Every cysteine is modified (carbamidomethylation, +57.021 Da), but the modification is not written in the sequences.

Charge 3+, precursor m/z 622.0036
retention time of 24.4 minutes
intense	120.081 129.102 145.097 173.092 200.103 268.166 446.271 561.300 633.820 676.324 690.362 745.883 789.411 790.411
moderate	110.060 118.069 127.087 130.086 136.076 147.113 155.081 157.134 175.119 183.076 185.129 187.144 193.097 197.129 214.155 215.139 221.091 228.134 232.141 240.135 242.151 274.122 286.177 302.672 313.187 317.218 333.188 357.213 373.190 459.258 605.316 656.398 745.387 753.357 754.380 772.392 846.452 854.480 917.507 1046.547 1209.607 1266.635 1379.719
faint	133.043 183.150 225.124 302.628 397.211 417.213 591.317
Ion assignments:
175.119	y1 +R
232.141	y2 +G
333.188	y3 +T
446.271	y4 +I
561.300	y5 +D
676.324	y6 +D
789.411	y7 +L
917.507	y8 +K
459.258	y8++
1046.547	y9 +E
1209.607	y10 +Y
605.316	y10++
1266.635	y11 +G
633.820	y11++
1379.719	y12 +L
690.362	y12++
846.452	y15++ +LAQ
173.092	b2 +AT
286.177	b3 +L
357.213	b4 +A
772.392	y7-NH3
745.387	y13-H2O++
745.883	y13-NH3++
155.081	b2-H2O
268.166	b3-H2O
145.097	a2
157.134	int. LA-CO
185.129	int. LA
187.144	int. TL-CO
193.097	int. GY-CO
197.129	int. TL-H2O
200.103	int. AQ
214.155	int. QL-CO
215.139	int. TL
221.091	int. GY
242.151	int. QL
313.187	int. LAQ
136.076	imm(Y)
Rank 1: ATLAQLGYEKLDDITGR 99%
PTMs: none | Molecular formula: C81H134N22O28 | Precursor error: +8.1 ppm | Cleavages seen: 15 of 16 | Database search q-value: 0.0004 | Protein match: glutamate synthase (ferredoxin) (LOC100827937, I1GRK9) | Protein positions: 1267-1283 | Observed mass: 1862.989 Da | Residues the ladder does not order: A1-T2

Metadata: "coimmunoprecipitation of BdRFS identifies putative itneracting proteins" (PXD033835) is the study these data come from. Sample species: Brachypodium distachyon. The study looks for proteins that interact with the Brachypodium distachyon Regulator of Stress and Flowering protein (BdRFS) in healthy leaf tissue. An N-terminally His-SUMO-tagged BdRFS, truncated by its first 45 residues to make it soluble, was used as bait for co-immunoprecipitation, and the eluted proteins were identified by LC-MS/MS. The sample: material: leaf; health: healthy; extract: co-immunoprecipitation eluate, in-gel trypsin digest. For digestion, trypsin was used. Instrument: Q Exactive HF; fragmentation: HCD.